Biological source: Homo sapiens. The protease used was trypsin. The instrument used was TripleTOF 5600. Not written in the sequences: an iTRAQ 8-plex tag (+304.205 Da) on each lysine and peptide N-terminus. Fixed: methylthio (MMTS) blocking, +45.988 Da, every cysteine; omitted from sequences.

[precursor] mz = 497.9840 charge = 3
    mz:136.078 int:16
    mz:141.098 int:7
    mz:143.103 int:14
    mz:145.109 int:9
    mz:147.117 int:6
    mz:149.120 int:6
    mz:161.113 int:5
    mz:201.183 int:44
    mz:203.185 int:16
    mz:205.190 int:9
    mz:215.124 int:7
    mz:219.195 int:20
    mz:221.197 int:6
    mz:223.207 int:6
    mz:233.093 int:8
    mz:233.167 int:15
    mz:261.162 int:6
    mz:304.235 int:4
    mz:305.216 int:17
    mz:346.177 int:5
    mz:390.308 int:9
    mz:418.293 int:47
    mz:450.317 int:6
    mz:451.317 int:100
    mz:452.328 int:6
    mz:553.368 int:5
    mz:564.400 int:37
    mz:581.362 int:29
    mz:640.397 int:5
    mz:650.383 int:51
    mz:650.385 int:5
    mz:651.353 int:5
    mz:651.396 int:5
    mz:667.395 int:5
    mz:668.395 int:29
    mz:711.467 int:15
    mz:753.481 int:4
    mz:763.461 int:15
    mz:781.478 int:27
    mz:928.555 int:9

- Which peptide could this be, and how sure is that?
  * LYSLFLK (95%)

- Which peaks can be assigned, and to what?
  451.317 y1, 650.383 b3-H2O, 418.293 b1, 564.400 y2, 668.395 b3, 581.362 b2, 781.478 b4, 136.078 Imm-Y, 763.461 b4-H2O, 711.467 y3, 390.308 a1, 928.555 b5, 261.162 int. LF, 640.397 a3, 553.368 a2, 753.481 a4

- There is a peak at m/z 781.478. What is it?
  m/z 781.478 corresponds to b4, i.e. the first 4 residues (LYSL), charge 1+.

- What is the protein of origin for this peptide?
  Succinate--CoA ligase [ADP-forming] subunit beta, mitochondrial (SUCLA2, Q9P2R7), residues 243 to 249; it is shared, with other genes numbering 1.

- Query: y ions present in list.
  y1, y2 and y3.